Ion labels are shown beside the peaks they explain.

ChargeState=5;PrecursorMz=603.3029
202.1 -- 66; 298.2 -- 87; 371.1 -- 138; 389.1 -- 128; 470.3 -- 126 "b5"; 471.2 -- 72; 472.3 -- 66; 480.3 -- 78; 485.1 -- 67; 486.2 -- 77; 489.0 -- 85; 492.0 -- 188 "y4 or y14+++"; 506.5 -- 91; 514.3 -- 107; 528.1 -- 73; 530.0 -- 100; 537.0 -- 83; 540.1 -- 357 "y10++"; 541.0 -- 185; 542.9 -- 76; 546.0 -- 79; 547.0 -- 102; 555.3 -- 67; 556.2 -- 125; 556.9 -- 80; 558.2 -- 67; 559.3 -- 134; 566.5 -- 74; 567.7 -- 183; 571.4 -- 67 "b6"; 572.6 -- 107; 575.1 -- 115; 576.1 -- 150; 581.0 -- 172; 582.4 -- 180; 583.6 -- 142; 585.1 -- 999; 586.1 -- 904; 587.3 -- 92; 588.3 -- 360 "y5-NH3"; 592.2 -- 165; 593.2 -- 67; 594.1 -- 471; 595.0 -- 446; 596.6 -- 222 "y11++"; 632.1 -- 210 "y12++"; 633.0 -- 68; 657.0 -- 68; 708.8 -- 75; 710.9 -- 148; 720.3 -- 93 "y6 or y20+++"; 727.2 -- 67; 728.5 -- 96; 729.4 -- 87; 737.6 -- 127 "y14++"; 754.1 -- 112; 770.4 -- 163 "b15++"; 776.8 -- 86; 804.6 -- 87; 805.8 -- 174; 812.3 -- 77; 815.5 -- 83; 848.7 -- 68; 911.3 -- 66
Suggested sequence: VADALTNAVAHVDDM(+15.99)PNALSALSDLHAHK
Match probability: 0.35
Competing matches: something else, probability 0.65
Observed mass: 3011.478 Da

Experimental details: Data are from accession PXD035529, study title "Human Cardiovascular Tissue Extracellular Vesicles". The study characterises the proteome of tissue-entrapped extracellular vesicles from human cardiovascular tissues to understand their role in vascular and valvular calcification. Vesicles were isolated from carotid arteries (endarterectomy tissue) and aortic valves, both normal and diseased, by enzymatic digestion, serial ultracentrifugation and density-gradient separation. Conditions of this sample: organism: Homo sapiens; material: carotid artery tissue extracellular vesicles. The digesting enzyme was trypsin. Data were collected with CID fragmentation on Orbitrap Fusion Lumos. Fragment masses are of low resolution, good to about 0.5 m/z.